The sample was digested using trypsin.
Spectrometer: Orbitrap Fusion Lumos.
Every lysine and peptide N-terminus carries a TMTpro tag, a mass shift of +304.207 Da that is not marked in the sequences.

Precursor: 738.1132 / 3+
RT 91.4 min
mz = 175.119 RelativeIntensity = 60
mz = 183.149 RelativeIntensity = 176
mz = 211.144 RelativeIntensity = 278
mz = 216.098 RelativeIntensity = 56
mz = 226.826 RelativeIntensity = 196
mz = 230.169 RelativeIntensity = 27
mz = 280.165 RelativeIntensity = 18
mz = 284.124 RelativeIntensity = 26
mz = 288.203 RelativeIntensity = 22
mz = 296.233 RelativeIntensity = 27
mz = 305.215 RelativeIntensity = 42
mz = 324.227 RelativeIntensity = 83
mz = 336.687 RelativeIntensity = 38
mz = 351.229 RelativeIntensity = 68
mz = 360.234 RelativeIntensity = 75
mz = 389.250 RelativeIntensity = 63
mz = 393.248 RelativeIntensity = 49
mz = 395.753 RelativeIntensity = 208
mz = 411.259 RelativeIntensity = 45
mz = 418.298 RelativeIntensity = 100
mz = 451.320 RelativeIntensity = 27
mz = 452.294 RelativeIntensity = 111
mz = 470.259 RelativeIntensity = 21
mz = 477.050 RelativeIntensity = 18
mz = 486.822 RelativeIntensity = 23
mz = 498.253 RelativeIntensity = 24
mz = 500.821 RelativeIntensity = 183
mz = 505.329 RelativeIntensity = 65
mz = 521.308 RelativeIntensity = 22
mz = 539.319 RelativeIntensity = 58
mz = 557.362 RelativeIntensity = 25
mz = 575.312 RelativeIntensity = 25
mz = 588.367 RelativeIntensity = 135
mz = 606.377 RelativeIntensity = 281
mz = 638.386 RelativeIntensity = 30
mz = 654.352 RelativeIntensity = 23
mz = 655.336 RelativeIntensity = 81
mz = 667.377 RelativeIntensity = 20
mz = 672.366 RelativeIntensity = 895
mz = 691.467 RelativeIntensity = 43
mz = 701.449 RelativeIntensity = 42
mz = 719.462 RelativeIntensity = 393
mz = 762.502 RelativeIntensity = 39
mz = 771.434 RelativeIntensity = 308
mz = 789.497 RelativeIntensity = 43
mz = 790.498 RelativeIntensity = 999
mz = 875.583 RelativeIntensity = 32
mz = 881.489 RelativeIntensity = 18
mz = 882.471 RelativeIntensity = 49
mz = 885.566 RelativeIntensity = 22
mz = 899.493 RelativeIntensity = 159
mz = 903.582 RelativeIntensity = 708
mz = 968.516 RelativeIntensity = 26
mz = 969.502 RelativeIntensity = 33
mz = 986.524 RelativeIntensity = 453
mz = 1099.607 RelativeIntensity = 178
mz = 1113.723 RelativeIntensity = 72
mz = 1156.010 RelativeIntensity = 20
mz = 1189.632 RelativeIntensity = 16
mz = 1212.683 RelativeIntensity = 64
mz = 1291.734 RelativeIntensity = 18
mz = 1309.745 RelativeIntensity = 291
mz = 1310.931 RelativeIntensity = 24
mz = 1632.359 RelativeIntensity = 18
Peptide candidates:
- LSTLALPLISQVPGETLR, very high, 99%
Molecular formula: C94[13C]7H175N23[15N]2O29
Calculated monoisotopic mass: 2211.3163 Da
Matched intensity: 84%
Backbone bonds with an ion: 16 of 17
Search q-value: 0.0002
Precursor neutral mass: 2211.318 Da
Stretches of unproven order: G14-E15
What each peak is:
y1: 175.119
LP-CO internal: 183.149
LP internal: 211.144
SQ internal: 216.098
PGE internal: 284.124
y2: 288.203
tag ion: 305.215
LPL internal: 324.227
y6^2: 336.687
y3: 389.250
PLIS internal: 411.259
b1: 418.298
PGETL internal: 498.253
b2: 505.329
PLISQ internal: 539.319
y5: 575.312
b3-H2O: 588.367
b3: 606.377
PLISQV internal: 638.386
y6-H2O: 654.352
y6-NH3: 655.336
y6: 672.366
a4: 691.467
b4-H2O: 701.449
b4: 719.462
a5: 762.502
y7: 771.434
b5: 790.498
a6: 875.583
y8-H2O: 881.489
y8-NH3: 882.471
b6-H2O: 885.566
y8: 899.493
b6: 903.582
y9-H2O: 968.516
y9-NH3: 969.502
y9: 986.524
y10: 1099.607
b8: 1113.723
y11: 1212.683
y12-H2O: 1291.734
y12: 1309.745